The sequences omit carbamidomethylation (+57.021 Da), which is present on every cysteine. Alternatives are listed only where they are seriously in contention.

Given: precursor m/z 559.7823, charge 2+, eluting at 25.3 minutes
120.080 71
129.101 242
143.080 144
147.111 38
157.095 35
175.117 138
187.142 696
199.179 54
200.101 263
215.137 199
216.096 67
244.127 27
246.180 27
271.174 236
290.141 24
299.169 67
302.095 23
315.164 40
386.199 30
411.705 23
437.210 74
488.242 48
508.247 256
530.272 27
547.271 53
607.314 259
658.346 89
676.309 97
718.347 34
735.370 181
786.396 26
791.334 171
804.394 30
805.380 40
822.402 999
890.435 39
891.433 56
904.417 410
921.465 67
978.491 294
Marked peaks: 147.111: y1, 246.180: y2, 547.271: y5, 676.309: y6, 791.334: y7, 904.417: y8, 215.137: b2, 129.101: y1-H2O, 187.142: a2, 302.095: int. DEG
Peptide candidates:
1) TILDEGDEVK | 99%
PTMs: none; Elemental formula: C47H79N11O20; Theoretical neutral mass: 1117.5503 Da; Explained intensity: 34%; Bonds covered: 6 of 9; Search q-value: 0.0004; From protein: Protein Jade-3 (JADE3, Q92613); Taxon: Homo sapiens; Neutral mass: 1117.550 Da; Residues whose order the peaks leave open: T1-I2, G6-E8

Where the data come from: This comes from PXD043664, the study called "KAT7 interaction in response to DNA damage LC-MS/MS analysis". This sample is of Homo sapiens origin. The study asks which proteins bind the acetyltransferase KAT7 when cells face DNA damage. HCT116 cells were left untreated or treated with etoposide, and KAT7 with its partners was immunoprecipitated with a KAT7-specific antibody and analysed by LC-MS/MS. Conditions of this sample: strain: HCT116; material: cells, KAT7 immunoprecipitate; extract: anti-KAT7 immunoprecipitation. Protein digestion was performed with trypsin. Fragmentation: HCD; instrument: Orbitrap Exploris 480.